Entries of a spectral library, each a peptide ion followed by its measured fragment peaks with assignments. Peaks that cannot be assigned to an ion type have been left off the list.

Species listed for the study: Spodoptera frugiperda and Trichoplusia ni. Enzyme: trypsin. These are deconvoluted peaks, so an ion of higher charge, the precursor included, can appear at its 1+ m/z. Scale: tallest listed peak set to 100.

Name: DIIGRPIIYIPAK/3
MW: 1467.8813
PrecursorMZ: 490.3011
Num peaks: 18
129.102 13 y1-H2O
130.086 12 y1-NH3
136.076 32 imm Y
141.102 14 internal PA-CO
147.113 24 y1
169.097 8 internal PA
183.149 2 internal PI-CO
200.139 3 y2-H2O
201.123 100 a2
211.144 3 internal PI
218.150 11 y2
229.118 10 b2
297.192 3 y3-H2O
315.202 45 y3
327.213 5 internal IGR
428.286 2 y4
1127.694 7 y10
1240.778 10 y11
P(correct): 0.99

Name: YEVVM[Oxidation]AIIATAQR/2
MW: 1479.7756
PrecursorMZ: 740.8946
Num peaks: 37
136.076 43 imm Y
158.092 2 y1-NH3
171.149 7 internal VV-CO
175.119 15 y1
191.085 3 internal M[Oxidation]A-CO
199.144 4 internal VV
201.123 3 internal EV-CO
219.080 6 internal M[Oxidation]A
229.118 4 internal EV
247.111 8 internal VM[Oxidation]
265.118 40 a2
286.151 4 y2-NH3
293.113 100 b2
303.177 3 y2
318.148 8 internal VM[Oxidation]A
332.164 7 internal M[Oxidation]AI
346.180 7 internal VVM[Oxidation]
357.184 2 y3-NH3
374.211 7 y3
392.182 29 b3
417.215 5 internal VVM[Oxidation]A
431.235 3 internal VM[Oxidation]AI
458.238 3 y4-NH3
475.267 10 y4
491.252 3 b4
529.275 2 y5-NH3
546.301 29 y5
642.359 2 y6-NH3
659.384 50 y6
772.468 30 y7
843.505 46 y8
926.542 54 y9-CH4SO
990.540 15 y9
1025.610 35 y10-CH4SO
1089.610 8 y10
1124.682 13 y11-CH4SO
1188.677 2 y11
P(correct): 0.99

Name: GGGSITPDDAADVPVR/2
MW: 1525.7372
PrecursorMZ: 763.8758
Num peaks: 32
115.050 3 b2
145.061 2 internal GS
172.072 5 b3
173.128 3 internal SI-CO
175.119 12 y1
183.113 3 internal SI-H2O
187.144 2 internal IT-CO
197.128 2 internal VP
201.124 2 internal SI
215.139 6 internal IT
231.109 4 a4
241.093 19 b4-H2O
259.104 15 b4
328.114 4 internal PDD
354.176 7 b5-H2O
354.215 6 y3-NH3
371.240 25 y3
399.153 2 internal PDDA
445.241 5 a6
455.225 9 b6-H2O
470.309 54 y4
473.236 5 b6
585.216 6 internal PDDAAD
585.335 5 y5
656.375 5 y6
727.409 20 y7
842.436 17 y8
940.437 2 y9-NH3
957.463 9 y9
1054.516 100 y10
1155.564 31 y11
1268.649 3 y12
P(correct): 0.99

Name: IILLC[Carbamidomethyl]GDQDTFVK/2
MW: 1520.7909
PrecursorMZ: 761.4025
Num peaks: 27
120.081 9 imm F
129.102 8 y1-H2O
130.086 6 y1-NH3
133.043 11 imm C(cam)
147.113 13 y1
199.180 95 a2
227.175 100 b2
244.092 2 internal DQ
246.128 2 internal LC[Carbamidomethyl]-CO
246.181 6 y2
249.123 4 internal TF
274.122 6 internal LC[Carbamidomethyl]
333.086 7 internal C[Carbamidomethyl]GD
340.259 28 b3
387.206 6 internal LLC[Carbamidomethyl]
393.252 6 y3
461.143 3 internal C[Carbamidomethyl]GDQ
494.298 15 y4
609.325 6 y5
720.356 5 y6-NH3
737.383 9 y6
852.411 4 y7
909.430 21 y8
1052.438 6 y9-NH3
1069.461 37 y9
1182.546 16 y10
1295.629 12 y11
P(correct): 0.99

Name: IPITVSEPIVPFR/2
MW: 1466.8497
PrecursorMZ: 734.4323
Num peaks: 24
120.081 65 imm F
173.128 13 internal TV-CO
175.119 39 y1
183.114 6 internal TV-H2O
183.149 87 a2
197.128 8 internal VP
201.123 20 internal TV
211.144 84 b2
215.139 10 internal IT
294.182 36 internal PIT-H2O
312.192 38 internal PIT
324.228 9 b3
402.213 18 y3-NH3
407.266 11 b4-H2O
411.261 8 internal PITV
419.240 27 y3
425.274 11 b4
728.445 94 y6
857.489 18 y7
944.519 89 y8
1043.589 42 y9
1144.636 100 y10
1257.721 37 y11
1354.773 10 y12
P(correct): 0.99

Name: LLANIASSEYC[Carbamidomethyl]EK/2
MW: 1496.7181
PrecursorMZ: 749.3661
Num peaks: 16
129.102 28 y1-H2O
130.087 17 y1-NH3
136.076 24 imm Y
147.113 30 y1
199.181 100 a2
227.175 77 b2
298.211 14 b3
299.171 48 internal LAN
412.255 23 b4
436.186 45 y3
599.242 35 y4
815.321 20 y6
902.352 50 y7
973.392 34 y8
1200.514 13 y10
1271.552 16 y11
P(correct): 0.99